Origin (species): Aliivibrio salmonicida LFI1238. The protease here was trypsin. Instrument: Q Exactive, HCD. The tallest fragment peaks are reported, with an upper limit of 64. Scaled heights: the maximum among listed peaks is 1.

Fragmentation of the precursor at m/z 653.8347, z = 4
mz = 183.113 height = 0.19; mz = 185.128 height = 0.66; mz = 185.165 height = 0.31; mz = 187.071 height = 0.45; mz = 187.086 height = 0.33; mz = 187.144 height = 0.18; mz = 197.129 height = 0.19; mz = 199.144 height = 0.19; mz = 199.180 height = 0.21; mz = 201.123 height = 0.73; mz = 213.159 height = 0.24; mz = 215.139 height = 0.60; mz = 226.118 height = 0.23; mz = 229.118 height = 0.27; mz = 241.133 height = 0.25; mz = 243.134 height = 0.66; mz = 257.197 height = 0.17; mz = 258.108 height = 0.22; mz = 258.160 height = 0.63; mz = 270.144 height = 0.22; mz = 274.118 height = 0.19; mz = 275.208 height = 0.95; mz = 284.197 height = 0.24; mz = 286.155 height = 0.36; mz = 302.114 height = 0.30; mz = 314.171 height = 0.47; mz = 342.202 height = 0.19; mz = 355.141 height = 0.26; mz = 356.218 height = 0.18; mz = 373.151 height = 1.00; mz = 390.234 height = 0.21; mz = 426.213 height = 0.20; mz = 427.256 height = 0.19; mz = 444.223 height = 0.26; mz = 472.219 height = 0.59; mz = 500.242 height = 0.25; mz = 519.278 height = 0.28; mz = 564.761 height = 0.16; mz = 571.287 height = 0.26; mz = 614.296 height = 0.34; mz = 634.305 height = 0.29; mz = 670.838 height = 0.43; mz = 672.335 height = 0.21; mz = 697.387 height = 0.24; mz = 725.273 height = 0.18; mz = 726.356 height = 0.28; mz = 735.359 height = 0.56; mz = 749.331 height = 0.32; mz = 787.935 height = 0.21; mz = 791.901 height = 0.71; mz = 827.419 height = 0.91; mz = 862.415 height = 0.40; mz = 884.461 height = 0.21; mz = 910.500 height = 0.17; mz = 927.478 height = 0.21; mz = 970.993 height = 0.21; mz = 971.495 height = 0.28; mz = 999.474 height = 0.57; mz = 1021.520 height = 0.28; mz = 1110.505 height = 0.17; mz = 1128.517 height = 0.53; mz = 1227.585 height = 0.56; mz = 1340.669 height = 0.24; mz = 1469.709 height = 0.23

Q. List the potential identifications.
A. ADWVVTSSIALEIVEHLDDEDKK [confident]

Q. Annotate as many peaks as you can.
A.
internal VT-H2O 183.113
internal IA 185.128
internal IV-CO 185.165
b2 187.071
internal VV 199.144
internal VT 201.123
internal IV 213.159
internal LE-CO 215.139
internal VE 229.118
internal LE 243.134
y2-H2O 257.197
internal WV-CO 258.160
internal DW-CO 274.118
y2 275.208
internal WV 286.155
internal DW 302.114
internal ALE 314.171
internal EIV 342.202
b3-H2O 355.141
internal LEI 356.218
b3 373.151
y3 390.234
internal IALE 427.256
a4 444.223
b4 472.219
y8 2+ 500.242
y4 519.278
y9 2+ 564.761
b5 571.287
y10 2+ 614.296
y5 634.305
y11 2+ 670.838
b6 672.335
y12-H2O 2+ 726.356
y12 2+ 735.359
y6 749.331
y13 2+ 791.901
y14 2+ 827.419
y7 862.415
y16 2+ 927.478
y17 2+ 970.993
y17 2+ isotope 971.495
y8 999.474
y18 2+ 1021.520
y9-H2O 1110.505
y9 1128.517
y10 1227.585
y11 1340.669
y12 1469.709

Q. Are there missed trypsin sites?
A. Missed sites: 1, after K22.

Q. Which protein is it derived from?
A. Quinolinate synthase (nadA, B6EGK6), residues 150 to 172.

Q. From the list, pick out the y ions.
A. y2, y3, y4, y5, y6, y7, y8, y9, y10, y11, y12, y13, y14, y16, y17 and y18.

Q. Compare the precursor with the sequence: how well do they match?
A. The m/z calculates to 653.8327, so the error is +3.0 ppm.